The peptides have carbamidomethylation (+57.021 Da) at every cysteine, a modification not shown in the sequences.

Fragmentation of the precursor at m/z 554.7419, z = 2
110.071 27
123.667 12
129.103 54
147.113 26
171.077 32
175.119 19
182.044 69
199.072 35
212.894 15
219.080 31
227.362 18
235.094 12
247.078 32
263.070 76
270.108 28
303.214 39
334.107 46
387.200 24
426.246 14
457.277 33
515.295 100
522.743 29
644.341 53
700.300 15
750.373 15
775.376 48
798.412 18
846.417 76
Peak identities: y1 = 147.113, y2 = 303.214, y4 = 515.295, y5 = 644.341, y6 = 775.376, y7 = 846.417, b2 = 263.070, b3 = 334.107, y1-H2O = 129.103, b2-CH4SO = 199.072, b3-CH4SO = 270.108, prec-CH4SO++ = 522.743, M(+15.99)A internal = 219.080
Suggested sequence: DM(+15.99)AMEPDRK
Probability: 0.99
Modified residues: oxidation on M2; Precursor error: +0.3 ppm; Bonds covered: 6 of 8; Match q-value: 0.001; Species: Homo sapiens; Precursor neutral mass: 1107.469 Da; Specificity: one end was not made by the enzyme; Residues whose order the peaks leave open: D1-M2, P6-D7

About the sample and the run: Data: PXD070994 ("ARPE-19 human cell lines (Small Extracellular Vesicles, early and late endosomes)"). Organism of origin: Homo sapiens. Fractions in SDS/DTT were cleaned with 8 M urea on filter columns, reduced and alkylated, then trypsin-digested overnight. Nano-LC on in-house C18 columns with a 113 min gradient, positive-mode top-15 DDA HCD on an Orbitrap; label-free. The proteins were cleaved with trypsin. Measurements were performed with Q Exactive HF as the instrument.